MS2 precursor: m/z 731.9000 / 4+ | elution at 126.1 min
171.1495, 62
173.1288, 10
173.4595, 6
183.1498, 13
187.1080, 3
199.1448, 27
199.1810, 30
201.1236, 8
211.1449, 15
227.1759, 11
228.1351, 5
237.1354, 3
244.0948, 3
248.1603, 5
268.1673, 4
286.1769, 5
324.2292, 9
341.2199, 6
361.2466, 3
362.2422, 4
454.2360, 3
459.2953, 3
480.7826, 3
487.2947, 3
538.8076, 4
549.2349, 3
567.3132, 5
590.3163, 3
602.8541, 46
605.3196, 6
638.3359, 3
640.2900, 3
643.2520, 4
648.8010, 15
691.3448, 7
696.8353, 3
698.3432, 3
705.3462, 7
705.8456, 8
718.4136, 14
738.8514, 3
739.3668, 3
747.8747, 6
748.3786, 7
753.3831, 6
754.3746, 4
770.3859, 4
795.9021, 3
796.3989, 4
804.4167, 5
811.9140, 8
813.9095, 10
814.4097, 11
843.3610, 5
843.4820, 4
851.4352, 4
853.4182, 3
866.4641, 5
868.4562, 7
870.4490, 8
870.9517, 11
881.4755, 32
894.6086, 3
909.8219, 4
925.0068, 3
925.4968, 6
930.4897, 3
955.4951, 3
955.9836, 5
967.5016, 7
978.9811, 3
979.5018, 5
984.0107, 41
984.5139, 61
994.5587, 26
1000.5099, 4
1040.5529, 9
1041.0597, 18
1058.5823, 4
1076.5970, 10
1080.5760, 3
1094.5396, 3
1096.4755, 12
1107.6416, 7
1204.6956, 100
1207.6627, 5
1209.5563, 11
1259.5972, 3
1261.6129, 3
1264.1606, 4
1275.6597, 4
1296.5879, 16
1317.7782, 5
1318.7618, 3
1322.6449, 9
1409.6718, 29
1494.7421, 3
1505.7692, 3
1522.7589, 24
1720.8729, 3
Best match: VVSLDENFHPLNELIPLLYIQDSKK
Assignment confidence: 90%
PTMs: none; Chemical formula: C135H214N32O40; Precursor mass error: +0.5 ppm; Matched intensity: 40%; Backbone bonds with an ion: 11 of 24; Protein match: Alpha-2-macroglobulin-P (A2m, Q6GQT1); Location: 154-178; Organism: Mus musculus; Neutral mass: 2923.571 Da
Assignments: 171.1495 -> a2; 199.1448 -> b2; 268.1673 -> b3-H2O; 286.1769 -> b3; 324.2292 -> LIP internal; 362.2422 -> y3; 454.2360 -> PLNE internal; 487.2947 -> PLLY internal; 567.3132 -> PLNEL internal; 602.8541 -> y10++; 605.3196 -> y5; 718.4136 -> y6; 738.8514 -> b13-H2O++; 739.3668 -> b7-H2O; 747.8747 -> b13++; 748.3786 -> b13++ M+1; 795.9021 -> b14-NH3++; 796.3989 -> b14-NH3++ M+1; 804.4167 -> b14++; 881.4755 -> y7; 994.5587 -> y8; 1107.6416 -> y9; 1204.6956 -> y10; 1317.7782 -> y11; 1318.7618 -> y11 M+1; 1494.7421 -> b13; 1720.8729 -> b15

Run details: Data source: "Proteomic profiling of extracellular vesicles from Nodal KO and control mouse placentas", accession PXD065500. This sample is of Mus musculus origin. enzyme=trypsin. The measurements were made on Orbitrap Fusion.